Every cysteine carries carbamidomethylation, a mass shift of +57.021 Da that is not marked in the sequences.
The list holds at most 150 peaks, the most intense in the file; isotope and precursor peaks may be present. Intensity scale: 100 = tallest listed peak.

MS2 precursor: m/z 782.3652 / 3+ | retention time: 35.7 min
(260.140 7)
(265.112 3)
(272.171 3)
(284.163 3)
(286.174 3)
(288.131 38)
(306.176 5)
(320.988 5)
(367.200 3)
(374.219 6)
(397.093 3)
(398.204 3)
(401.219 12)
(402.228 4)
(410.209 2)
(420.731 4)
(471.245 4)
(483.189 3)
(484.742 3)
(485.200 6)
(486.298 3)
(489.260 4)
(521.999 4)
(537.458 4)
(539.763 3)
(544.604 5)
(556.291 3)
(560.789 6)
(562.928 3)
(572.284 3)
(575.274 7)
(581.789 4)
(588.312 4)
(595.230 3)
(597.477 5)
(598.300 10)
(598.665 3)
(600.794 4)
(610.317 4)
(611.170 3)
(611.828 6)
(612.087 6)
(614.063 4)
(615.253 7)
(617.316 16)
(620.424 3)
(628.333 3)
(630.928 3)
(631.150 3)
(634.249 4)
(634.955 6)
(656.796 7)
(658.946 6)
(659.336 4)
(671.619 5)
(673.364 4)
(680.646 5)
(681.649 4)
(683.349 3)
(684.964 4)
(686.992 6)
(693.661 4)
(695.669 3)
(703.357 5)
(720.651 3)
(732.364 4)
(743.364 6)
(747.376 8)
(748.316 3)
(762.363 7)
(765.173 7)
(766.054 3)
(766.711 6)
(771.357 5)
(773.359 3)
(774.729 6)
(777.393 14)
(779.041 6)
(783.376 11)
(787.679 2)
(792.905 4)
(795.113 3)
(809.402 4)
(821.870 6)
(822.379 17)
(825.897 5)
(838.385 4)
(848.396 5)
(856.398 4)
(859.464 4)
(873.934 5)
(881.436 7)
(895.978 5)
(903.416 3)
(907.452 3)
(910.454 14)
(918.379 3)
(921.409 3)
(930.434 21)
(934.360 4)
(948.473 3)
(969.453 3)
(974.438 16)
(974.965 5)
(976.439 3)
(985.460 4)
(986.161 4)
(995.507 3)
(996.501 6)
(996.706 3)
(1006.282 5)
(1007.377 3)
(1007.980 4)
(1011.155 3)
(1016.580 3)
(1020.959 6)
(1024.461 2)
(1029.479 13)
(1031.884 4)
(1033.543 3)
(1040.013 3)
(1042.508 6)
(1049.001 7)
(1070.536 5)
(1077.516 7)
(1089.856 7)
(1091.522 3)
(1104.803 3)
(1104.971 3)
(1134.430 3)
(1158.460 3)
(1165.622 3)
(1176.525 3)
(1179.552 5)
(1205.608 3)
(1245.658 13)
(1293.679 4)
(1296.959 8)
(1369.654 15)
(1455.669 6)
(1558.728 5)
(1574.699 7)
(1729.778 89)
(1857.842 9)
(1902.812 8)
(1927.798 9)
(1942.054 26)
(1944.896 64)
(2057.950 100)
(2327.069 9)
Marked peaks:
a(2)	260.140
y(2)	272.171
b(2)	288.131
b(3)	401.219
y(8)^2+	484.742
y(4)	486.298
y(9)-H2O^2+	539.763
b(5)-H2O	598.300
b(7)-NH3	773.359
y(14)^2+	821.870
y(15)-H2O^2+	856.398
b(8)	976.439
y(18)-NH3^2+	1020.959
y(18)^2+	1029.479
y(10)-H2O	1179.552
y(12)	1369.654
y(15)	1729.778
y(16)	1857.842
y(17)	1944.896
y(18)	2057.950
Sequence: TWLSQSSWGDTQEDTHITPR (50%)
Measured neutral mass: 2344.074 Da

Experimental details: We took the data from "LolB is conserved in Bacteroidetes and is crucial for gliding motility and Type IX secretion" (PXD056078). Organism of origin: Flavobacterium johnsoniae. Peptides were generated by digestion with trypsin. Data were collected on timsTOF Pro.